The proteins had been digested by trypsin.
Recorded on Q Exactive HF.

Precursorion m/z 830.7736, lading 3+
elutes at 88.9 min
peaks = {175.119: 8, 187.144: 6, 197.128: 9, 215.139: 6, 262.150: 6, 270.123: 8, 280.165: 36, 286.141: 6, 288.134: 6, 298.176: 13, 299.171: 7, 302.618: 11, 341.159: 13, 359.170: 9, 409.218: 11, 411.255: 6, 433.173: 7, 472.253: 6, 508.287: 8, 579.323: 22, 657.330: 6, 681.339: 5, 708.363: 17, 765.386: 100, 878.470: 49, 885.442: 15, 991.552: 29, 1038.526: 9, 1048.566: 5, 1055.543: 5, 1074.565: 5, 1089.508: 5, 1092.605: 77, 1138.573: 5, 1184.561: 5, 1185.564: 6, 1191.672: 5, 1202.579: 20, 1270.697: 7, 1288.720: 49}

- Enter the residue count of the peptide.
  Residue count: 23.

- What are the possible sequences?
  WTAINALDLGM(ox)PVTLIGEAVFSR, 99%

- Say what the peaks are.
  175.119	y1+
187.144	int. TL-CO
197.128	int. PV
215.139	int. TL
262.150	y2+
270.123	b2-H2O+
280.165	int. PVT-H2O
286.141	int. DLG
288.134	b2+
298.176	int. PVT
299.171	int. AIN
341.159	b3-H2O+
359.170	b3+
409.218	y3+
411.255	int. PVTL
433.173	int. DLGM(ox)
472.253	b4+
508.287	y4+
579.323	y5+
657.330	b6+
708.363	y6+
765.386	y7+
878.470	y8+
885.442	b8+
991.552	y9+
1038.526	b10-NH3+
1055.543	b10+
1092.605	y10+
1185.564	b11-NH3+
1191.672	y11+
1202.579	b11+
1288.720	y12+